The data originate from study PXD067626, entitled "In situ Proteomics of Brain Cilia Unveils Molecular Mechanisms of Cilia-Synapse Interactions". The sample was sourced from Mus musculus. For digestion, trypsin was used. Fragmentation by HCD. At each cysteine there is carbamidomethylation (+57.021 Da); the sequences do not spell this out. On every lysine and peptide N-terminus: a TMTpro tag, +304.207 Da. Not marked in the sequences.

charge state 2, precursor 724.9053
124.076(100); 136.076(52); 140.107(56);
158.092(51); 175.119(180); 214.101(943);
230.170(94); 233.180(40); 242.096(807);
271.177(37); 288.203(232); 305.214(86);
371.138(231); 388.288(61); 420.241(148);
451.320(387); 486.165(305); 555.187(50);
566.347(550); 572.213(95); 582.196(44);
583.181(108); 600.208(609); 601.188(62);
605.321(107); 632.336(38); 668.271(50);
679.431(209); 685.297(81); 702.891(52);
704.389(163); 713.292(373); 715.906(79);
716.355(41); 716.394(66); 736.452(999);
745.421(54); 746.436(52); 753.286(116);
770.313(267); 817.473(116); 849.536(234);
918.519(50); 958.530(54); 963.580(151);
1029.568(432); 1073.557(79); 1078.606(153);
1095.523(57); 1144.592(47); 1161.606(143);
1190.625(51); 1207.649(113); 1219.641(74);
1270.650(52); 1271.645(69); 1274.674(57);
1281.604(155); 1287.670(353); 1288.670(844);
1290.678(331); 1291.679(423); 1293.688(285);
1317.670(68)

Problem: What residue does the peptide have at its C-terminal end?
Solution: R, that is, arginine.

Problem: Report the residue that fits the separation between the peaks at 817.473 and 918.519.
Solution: Gap 101.046: threonine (T), residue mass 101.048.

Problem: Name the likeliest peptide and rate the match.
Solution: DANVLTNELR
Assignment confidence: 0.99

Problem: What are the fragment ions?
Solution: 158.092 (y(1)-17), 175.119 (y(1)), 271.177 (y(2)-17), 288.203 (y(2)), 305.214 (tag ion), 420.241 (b(1)), 605.321 (b(3)), 632.336 (y(5)), 704.389 (b(4)), 715.906 (precursor-18^2), 716.394 (precursor-17^2), 745.421 (y(6)), 817.473 (b(5)), 918.519 (b(6)), 958.530 (y(8)), 1029.568 (y(9)), 1161.606 (b(8))

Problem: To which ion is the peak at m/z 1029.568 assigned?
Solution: It is y(9) at m/z 1029.568: the last 9 residues (ANVLTNELR), charge 1+.

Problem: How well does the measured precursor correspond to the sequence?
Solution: The theoretical value, m/z 724.9050, yields a relative error of +0.3 ppm.